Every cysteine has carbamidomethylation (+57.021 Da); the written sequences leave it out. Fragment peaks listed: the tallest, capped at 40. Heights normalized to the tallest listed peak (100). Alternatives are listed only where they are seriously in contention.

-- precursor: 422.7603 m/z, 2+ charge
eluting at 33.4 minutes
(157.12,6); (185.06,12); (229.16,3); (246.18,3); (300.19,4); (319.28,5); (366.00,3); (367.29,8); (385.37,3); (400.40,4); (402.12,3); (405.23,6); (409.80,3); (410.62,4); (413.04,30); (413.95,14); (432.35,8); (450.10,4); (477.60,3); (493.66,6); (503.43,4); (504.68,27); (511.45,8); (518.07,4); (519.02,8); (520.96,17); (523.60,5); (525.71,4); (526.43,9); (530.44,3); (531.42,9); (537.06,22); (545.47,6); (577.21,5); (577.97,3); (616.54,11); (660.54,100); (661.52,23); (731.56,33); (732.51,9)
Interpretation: IADLLATK
Confidence: 99%
Modifications: none; Elemental formula: C38H69N9O12; Share of listed intensity explained: 47%; Cleavages seen: 5 of 7; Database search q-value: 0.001; Source protein: Pyruvate kinase (pyk, A0AAE2JT26); Measured neutral mass: 843.506 Da; Order taken from the database: A6-K8
Matched peaks: 157.12: a2 | 300.19: b3 | 319.28: y3 | 385.37: a4 | 432.35: y4 | 526.43: b5 | 545.47: y5 | 660.54: y6 | 661.52: y6 isotope | 731.56: y7 | 732.51: y7 isotope

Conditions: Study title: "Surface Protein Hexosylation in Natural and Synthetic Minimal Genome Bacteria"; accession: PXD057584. Species listed for the study: Mycoplasmoides genitalium G37 and Mycoplasma mycoides subsp. capri str. GM12. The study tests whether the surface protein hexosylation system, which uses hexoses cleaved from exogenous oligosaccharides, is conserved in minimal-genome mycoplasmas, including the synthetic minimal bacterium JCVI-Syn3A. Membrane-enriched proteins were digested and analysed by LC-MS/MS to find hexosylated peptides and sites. Protease: trypsin. Instrument = LTQ Orbitrap Velos Pro. Fragment m/z values are accurate only to about 0.5.